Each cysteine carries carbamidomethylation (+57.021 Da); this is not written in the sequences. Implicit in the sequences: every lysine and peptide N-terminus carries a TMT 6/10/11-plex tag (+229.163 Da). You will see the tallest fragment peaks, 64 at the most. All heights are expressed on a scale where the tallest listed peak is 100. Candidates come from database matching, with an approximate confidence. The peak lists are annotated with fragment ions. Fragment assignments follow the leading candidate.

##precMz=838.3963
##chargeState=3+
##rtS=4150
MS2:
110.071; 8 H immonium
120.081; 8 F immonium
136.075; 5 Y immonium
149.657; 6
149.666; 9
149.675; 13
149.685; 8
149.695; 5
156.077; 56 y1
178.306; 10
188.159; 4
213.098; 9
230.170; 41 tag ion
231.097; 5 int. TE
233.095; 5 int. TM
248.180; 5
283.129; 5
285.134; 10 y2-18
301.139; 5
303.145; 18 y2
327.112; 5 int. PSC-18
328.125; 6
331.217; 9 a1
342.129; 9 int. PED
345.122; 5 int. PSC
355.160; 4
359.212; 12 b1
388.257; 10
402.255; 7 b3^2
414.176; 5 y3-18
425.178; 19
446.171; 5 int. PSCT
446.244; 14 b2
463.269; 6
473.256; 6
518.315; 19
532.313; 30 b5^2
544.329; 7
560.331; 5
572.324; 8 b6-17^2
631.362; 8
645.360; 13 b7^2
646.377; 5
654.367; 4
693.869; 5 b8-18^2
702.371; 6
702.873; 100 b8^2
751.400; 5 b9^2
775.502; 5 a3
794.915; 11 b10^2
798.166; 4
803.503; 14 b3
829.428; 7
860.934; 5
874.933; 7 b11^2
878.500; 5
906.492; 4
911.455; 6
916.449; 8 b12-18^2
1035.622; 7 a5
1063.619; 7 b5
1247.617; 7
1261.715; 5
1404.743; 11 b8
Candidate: ESKPYPEDPSCTMTEFH
Probability correct: 0.99
Modified residues: only the fixed ones
Calculated monoisotopic mass: 2512.1656 Da
From protein: Aminopeptidase N (Anpep, P97449)
Observed mass: 2512.167 Da
Stretches of unproven order: P4-Y5, P6-E7, T12-E15

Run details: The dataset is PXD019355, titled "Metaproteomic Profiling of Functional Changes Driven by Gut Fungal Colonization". The material is from Mus musculus. Gnotobiotic mice were colonized with a bacterial consortium, a fungal consortium, both, or kept germ-free to study how gut fungi change the host proteome. Jejunal tissue was analysed with TMT 6-plex labelling, with several samples mixed in each run. Recorded for this sample: material: jejunal tissue. Proteolysis: trypsin. The measurements used Orbitrap Fusion Lumos as the mass spectrometer and HCD for fragmentation.